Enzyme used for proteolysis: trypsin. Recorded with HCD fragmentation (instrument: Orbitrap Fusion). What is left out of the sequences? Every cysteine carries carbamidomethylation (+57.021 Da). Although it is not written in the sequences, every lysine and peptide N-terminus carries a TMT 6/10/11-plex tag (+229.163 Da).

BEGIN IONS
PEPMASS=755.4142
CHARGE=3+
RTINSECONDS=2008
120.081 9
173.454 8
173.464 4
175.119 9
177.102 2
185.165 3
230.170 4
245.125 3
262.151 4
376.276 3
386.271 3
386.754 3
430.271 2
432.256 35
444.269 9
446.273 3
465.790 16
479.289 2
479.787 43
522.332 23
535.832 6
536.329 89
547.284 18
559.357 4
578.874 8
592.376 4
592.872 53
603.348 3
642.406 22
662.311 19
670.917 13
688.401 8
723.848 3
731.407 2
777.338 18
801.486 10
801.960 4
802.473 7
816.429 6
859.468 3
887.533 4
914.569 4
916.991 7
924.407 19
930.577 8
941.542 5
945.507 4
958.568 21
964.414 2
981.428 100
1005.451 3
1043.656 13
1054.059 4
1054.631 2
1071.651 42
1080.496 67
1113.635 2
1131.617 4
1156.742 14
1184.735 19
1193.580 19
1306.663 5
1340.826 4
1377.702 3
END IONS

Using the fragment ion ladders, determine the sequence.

Precursor neutral mass is 2263.221 Da (m/z 755.4142, charge state 3+).

y ladder (C-terminus first), start = water + proton (19.018):
y1 175.119: +156.101 = R
y2 262.151: +87.032 = S
y4 432.256: +170.105 = a gap that fits A + V, or G + L/I (order open)
y5 547.284: +115.028 = D
y6 662.311: +115.027 = D
y7 777.338: +115.027 = D
y8 924.407: +147.069 = F
y9 981.428: +57.021 = G
y10 1080.496: +99.068 = V
y11 1193.580: +113.084 = L/I
y12 1306.663: +113.083 = L/I
y13 1377.702: +71.039 = A
Delta mass, final y ion to intact peptide (MH+): 886.53 = a stretch that the mass alone does not identify

b series from the N-terminal end, starting value H+ (1.007):
b1 386.271: +385.264 = R with the terminal +229.16
b? 887.533: +501.262 = a stretch that the mass alone does not identify
b? 958.568: +71.035 = A
b? 1071.651: +113.083 = L/I
b? 1184.735: +113.084 = L/I
b? 1340.826: +156.091 = a gap that fits R, or G + V (order open)

Combined: R[gap 501.262]ALLVGFDDD[gap 170.105]SR. These steps give only the mass of each gap. L is written for L/I.

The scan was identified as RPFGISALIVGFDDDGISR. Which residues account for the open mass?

501.262 Da is PFGIS, whose residues add up to 501.259.
170.105 Da is GI, whose residues add up to 170.106.
Peptide mass: 2263.216 Da (calculated).

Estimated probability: 0.99
Marked peaks: 981.428 [y_9]; 536.329 [b_8^2]; 1080.496 [y_10]; 592.872 [b_9^2]; 479.787 [b_7^2]; 1071.651 [b_8]; 432.256 [y_4]; 642.406 [b_10^2]; 958.568 [b_7]; 1184.735 [b_9]; 1193.580 [y_11]; 662.311 [y_6]; 924.407 [y_8]; 547.284 [y_5]; 777.338 [y_7]; 1156.742 [a_9]; 670.917 [b_11^2]; 1043.656 [a_8]; 444.269 [b_6^2]; 120.081 [imm. F]; 175.119 [y_1]; 930.577 [a_7]; 916.991 [b_15^2]; 941.542 [b_7-NH3]; 1306.663 [y_12]; 262.151 [y_2]; 1340.826 [b_11]; 887.533 [b_6]; 801.960 [b_13^2]; 945.507 [b_16^2]; 230.170 [cleaved tag]; 245.125 [y_2-NH3]; 386.271 [b_1]; 1377.702 [y_13]; 1054.631 [b_8-NH3]